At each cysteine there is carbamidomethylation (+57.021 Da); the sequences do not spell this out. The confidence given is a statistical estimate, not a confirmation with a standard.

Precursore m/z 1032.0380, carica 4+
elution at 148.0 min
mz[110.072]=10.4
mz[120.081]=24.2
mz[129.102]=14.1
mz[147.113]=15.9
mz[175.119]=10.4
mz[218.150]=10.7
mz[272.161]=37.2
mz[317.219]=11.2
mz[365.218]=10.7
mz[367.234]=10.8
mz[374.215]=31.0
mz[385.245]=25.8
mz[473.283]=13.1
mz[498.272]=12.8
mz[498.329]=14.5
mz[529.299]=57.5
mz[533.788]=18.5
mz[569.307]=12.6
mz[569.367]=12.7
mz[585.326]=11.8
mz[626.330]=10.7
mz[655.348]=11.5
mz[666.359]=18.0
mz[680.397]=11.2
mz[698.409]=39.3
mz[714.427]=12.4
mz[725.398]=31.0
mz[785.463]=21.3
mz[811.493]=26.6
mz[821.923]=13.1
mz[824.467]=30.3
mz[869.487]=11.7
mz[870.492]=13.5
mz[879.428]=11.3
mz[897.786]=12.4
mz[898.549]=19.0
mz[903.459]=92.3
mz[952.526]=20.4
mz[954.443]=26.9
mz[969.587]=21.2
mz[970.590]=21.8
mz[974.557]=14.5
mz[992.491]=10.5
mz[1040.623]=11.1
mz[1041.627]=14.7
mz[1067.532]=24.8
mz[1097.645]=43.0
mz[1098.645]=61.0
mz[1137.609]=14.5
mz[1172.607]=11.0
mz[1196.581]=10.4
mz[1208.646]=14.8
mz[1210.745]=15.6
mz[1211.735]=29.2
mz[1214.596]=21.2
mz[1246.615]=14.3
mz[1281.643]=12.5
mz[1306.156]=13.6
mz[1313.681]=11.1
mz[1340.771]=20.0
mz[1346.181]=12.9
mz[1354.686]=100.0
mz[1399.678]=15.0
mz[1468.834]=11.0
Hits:
#1 SALLLAEIYSEAGVPPGLFNVVQGGAATGQFLCQHPDVAK | very likely, 90%
Calculated monoisotopic mass: 4124.1041 Da
Error: +4.6 ppm
Matched intensity: 52%
Backbone bonds with an ion: 19 of 39
Protein: 4-trimethylaminobutyraldehyde dehydrogenase (ALDH9A1, P49189)
Location: 188-227
Protein's organism: Homo sapiens
What each peak is: [(110.072, "immonium H"), (120.081, "immonium F"), (129.102, "y1-H2O+"), (147.113, "y1+"), (218.150, "y2+"), (272.161, "b3+"), (317.219, "y3+"), (365.218, "int. PPGL"), (367.234, "b4-H2O+"), (385.245, "b4+"), (498.329, "b5+"), (529.299, "y5+"), (569.367, "b6+"), (626.330, "int. PPGLFN"), (666.359, "y6+"), (680.397, "b7-H2O+"), (698.409, "b7+"), (811.493, "b8+"), (903.459, "y26+++"), (954.443, "y8+"), (974.557, "b9+"), (992.491, "y19++"), (1067.532, "y9+"), (1196.581, "y10-H2O+"), (1214.596, "y10+"), (1306.156, "y25++"), (1346.181, "y26-NH3++"), (1354.686, "y26++"), (1399.678, "y12+")]

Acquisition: In terms of species, the sample is from Homo sapiens. Method used for fragmentation: HCD.